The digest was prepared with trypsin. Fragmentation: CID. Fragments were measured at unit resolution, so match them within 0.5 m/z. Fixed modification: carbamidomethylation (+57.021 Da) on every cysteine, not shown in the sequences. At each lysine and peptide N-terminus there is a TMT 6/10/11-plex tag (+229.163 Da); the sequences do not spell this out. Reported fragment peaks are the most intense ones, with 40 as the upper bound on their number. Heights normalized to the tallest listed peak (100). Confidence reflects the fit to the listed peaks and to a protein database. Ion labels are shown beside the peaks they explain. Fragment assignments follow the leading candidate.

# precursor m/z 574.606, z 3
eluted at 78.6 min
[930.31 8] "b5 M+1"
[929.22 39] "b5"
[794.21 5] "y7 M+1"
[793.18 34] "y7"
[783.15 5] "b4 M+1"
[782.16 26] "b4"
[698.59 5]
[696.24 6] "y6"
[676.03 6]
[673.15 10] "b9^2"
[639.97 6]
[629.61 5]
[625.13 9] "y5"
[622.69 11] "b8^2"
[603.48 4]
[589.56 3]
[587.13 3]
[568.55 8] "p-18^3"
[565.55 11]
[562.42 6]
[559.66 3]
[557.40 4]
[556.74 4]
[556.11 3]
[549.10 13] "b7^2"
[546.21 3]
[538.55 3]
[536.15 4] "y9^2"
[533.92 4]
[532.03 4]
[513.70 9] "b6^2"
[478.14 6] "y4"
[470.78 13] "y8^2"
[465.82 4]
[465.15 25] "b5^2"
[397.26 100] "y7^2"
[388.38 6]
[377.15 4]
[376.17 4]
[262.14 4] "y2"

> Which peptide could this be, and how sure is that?
YEEMFPAFTDSR (very high)

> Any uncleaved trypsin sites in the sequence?
Count: 0.

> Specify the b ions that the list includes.
b4, b5, b6, b7, b8 and b9.